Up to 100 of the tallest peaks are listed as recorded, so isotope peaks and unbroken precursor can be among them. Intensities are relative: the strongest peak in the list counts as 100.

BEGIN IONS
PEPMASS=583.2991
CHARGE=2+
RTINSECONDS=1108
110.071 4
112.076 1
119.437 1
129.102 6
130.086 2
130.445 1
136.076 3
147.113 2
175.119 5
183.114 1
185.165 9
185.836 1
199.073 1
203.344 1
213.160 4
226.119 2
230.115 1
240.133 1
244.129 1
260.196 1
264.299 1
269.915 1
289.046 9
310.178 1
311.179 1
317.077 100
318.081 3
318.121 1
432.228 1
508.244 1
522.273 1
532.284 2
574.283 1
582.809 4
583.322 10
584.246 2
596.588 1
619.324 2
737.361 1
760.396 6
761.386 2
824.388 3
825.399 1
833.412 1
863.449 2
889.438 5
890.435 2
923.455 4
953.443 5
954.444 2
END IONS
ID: LVESSQSM(+15.99)IR, probability 0.99
Formula: C47H84N14O18S
Error: +2.4 ppm
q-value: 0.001
Source protein: Obelus (obe, Q9VF56)
Position in protein: 644-653
Species: Drosophila melanogaster
Order taken from the database: L1-V2, S5-Q6, S7-I9
Peaks accounted for: 185.165 (a2) | 760.396 (y7-CH4SO) | 889.438 (y8-CH4SO) | 175.119 (y1) | 953.443 (y8) | 213.160 (b2) | 824.388 (y7) | 954.444 (y8 M+1) | 890.435 (y8-CH4SO M+1) | 737.361 (y6) | 574.283 (p-H2O 2+) | 522.273 (y4)

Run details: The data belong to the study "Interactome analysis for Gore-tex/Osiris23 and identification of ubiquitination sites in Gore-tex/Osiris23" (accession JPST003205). The origin of the sample is Drosophila melanogaster. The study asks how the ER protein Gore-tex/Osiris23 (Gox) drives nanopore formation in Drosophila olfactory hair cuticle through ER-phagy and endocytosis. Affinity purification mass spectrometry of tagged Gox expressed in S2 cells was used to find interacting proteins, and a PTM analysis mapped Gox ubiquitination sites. Sample details: strain: Schneider 2 (S2) cells; material: cultured cells; medium: Sf-900II serum-free medium. The proteins underwent trypsin digestion.